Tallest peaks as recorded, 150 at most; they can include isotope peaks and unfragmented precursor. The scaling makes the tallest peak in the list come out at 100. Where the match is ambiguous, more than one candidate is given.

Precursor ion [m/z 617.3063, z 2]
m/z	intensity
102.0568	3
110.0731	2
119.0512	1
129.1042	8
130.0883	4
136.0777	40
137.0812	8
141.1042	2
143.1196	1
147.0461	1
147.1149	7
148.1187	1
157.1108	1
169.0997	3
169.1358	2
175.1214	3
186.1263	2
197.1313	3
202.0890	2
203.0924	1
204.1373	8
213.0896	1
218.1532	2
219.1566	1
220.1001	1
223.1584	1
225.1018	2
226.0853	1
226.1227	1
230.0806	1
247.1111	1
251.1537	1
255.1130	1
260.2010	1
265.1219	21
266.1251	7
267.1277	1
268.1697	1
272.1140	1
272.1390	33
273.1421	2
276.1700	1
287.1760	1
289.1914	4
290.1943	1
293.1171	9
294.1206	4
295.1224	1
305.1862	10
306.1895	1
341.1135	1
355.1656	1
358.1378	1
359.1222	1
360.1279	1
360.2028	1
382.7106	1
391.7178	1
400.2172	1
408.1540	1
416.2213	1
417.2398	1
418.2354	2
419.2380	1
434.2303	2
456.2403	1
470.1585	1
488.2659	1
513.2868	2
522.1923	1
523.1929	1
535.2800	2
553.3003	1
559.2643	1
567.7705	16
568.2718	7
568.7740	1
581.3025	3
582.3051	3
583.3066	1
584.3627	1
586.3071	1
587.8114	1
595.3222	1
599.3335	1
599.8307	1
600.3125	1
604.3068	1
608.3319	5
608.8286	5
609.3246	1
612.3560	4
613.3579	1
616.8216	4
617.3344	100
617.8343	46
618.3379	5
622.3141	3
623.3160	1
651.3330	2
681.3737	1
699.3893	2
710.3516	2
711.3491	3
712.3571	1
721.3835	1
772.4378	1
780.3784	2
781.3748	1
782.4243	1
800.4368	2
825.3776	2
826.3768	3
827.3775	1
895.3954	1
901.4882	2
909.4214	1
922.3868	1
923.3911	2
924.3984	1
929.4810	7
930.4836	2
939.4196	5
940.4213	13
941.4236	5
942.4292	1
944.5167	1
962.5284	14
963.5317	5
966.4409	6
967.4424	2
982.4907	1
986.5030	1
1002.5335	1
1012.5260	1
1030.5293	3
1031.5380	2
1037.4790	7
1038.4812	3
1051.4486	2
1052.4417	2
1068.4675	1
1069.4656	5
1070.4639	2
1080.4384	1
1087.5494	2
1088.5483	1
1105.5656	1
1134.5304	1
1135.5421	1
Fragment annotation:
102.0568,imm(E)
136.0777,imm(Y)
137.0812,imm(Y) isotope
157.1108,y1-H2O
169.1358,a2
175.1214,y1
197.1313,b2
226.1227,int(PAG)
268.1697,b3
355.1656,int(PAGE)
360.2028,y3
488.2659,y4
559.2643,y10-NH3++
567.7705,y10++
568.2718,y10++ isotope
568.7740,y10++ 2nd isotope
651.3330,y5
780.3784,y6
781.3748,y6 isotope
909.4214,y7
966.4409,y8
967.4424,y8 isotope
1037.4790,y9
1038.4812,y9 isotope
1134.5304,y10
1135.5421,y10 isotope
Peptide: VPAGEEYQNAR (prob. 0.99)
Modifications: none | Calculated mass: 1232.5786 Da | Share of listed intensity explained: 20% | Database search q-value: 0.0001 | Source protein: Glutathione biosynthesis bifunctional protein GshAB (gshAB, A0AAW9KDN7) | Position in protein: 504-514 | Neutral mass: 1232.598 Da | Residues whose order the peaks leave open: N9-A10

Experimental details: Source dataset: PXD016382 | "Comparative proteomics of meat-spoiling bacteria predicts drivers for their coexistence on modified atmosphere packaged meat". Protease for the digest: trypsin. Fragmentation was carried out by HCD, with Q Exactive HF-X as the instrument.